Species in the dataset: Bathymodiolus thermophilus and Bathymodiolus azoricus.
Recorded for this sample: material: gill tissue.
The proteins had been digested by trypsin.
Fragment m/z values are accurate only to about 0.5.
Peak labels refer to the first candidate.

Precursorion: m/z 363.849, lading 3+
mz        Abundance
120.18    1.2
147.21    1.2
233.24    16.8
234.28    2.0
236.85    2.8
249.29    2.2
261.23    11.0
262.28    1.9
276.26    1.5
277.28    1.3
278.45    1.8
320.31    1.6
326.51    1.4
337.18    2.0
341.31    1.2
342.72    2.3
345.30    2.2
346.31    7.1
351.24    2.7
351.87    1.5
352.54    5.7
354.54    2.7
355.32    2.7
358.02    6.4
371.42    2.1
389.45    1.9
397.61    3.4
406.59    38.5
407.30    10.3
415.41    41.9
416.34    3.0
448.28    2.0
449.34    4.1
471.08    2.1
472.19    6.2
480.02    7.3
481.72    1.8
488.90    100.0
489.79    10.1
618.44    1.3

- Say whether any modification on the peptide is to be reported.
  None.

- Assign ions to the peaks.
  236.85 [y(4)++], 415.41 [y(7)++], 488.90 [y(8)++], 261.23 [b(2)], 233.24 [a(2)], 358.02 [parent-H2O+++]

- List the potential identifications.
  IFQNDTSHK
Reliability: firm, 99%

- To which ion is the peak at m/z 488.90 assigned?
  Peak m/z 488.90 -> y(8)++: the last 8 residues (FQNDTSHK), charge 2+.